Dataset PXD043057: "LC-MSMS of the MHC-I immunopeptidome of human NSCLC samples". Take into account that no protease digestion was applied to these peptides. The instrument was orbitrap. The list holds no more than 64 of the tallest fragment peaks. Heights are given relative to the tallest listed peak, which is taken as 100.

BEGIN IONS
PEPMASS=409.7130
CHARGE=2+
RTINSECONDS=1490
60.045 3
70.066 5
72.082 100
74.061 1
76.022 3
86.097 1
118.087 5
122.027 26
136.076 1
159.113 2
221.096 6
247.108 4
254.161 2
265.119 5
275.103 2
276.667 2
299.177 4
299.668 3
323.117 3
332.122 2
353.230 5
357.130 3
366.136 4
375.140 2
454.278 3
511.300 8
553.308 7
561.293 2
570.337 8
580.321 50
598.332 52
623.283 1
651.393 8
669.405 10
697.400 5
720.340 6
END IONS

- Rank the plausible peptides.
  * RPVTGSVC 0.99

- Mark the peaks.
  122.03 (y1) | 221.10 (y2) | 254.16 (b2) | 353.23 (b3) | 454.28 (b4) | 511.30 (b5) | 598.33 (b6) | 299.67 (b6++) | 697.40 (b7) | 580.32 (b6-H2O) | 570.34 (a6) | 669.41 (a7) | 60.05 (Imm-S) | 70.07 (Imm-P) | 72.08 (Imm-V) | 74.06 (Imm-T)

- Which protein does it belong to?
  Keratin, type II cuticular Hb3 (KRT83, P78385), residues 451 to 458; the same sequence is also encoded elsewhere (other genes: 1).